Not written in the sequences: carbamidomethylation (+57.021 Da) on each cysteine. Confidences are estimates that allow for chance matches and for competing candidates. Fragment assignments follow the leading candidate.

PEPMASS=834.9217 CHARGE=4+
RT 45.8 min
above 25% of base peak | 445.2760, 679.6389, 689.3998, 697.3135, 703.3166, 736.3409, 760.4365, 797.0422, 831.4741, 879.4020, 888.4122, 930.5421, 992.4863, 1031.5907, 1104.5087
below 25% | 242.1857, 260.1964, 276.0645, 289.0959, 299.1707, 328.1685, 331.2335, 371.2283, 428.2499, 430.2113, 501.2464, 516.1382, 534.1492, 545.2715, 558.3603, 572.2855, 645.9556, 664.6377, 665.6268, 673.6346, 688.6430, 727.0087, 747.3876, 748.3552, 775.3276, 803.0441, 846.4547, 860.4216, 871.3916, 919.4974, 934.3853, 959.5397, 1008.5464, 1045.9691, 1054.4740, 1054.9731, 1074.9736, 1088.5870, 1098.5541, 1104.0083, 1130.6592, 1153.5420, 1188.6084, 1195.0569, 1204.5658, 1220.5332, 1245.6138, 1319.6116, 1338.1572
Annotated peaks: b2 = 242.19, y2 = 260.20, CD internal = 276.06, INA internal = 299.17, y3 = 331.23, b3 = 371.23, y4-NH3 = 428.25, AMIN internal = 430.21, y4 = 445.28, EECD internal = 534.15, y5 = 558.36, b16^3+ = 645.96, b17^3+ = 679.64, y6 = 689.40, b18^3+ = 703.32, b19^3+ = 736.34, y7 = 760.44, b6 = 775.33, b21^3+ = 803.04, y8 = 831.47, a7 = 860.42, b14^2+ = 871.39, b7 = 888.41, y9 = 930.54, y10 = 1031.59, b18^2+ = 1054.47, b18^2+ M+1 = 1054.97, b9 = 1098.55, b19^2+ = 1104.01, b19^2+ M+1 = 1104.51, y11 = 1130.66, b20^2+ = 1153.54, b21-H2O^2+ = 1195.06, b10 = 1245.61
Possible identities: {"LKEECDIPIFHDDQ(deam)HGTAVVTVAAMINALK": "high"}
Chemical formula: C146H234N38O47S2 | Theoretical neutral mass: 3335.6530 Da | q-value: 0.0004 | Protein match: Malic protein NAD-binding protein (Cthe_0344, A3DCA3) | Organism: Acetivibrio thermocellus | Precursor neutral mass: 3335.658 Da | Order not fixed by the main ion series: L1-K2, E4-D6, P8-I9, H11-Q14, H15-G16, L29-K30

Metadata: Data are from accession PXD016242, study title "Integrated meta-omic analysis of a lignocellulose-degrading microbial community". Conditions of this sample: organism: SEM1b microbial consortium (Ruminiclostridium thermocellum, Coprothermobacter proteolyticus, Methanothermobacter thermautotrophicus and others); material: cells from culture; medium: spruce cellulose medium; time: 13 h. The enzyme used for digestion was trypsin. The mass spectrometer used was Q Exactive, with HCD as the fragmentation method.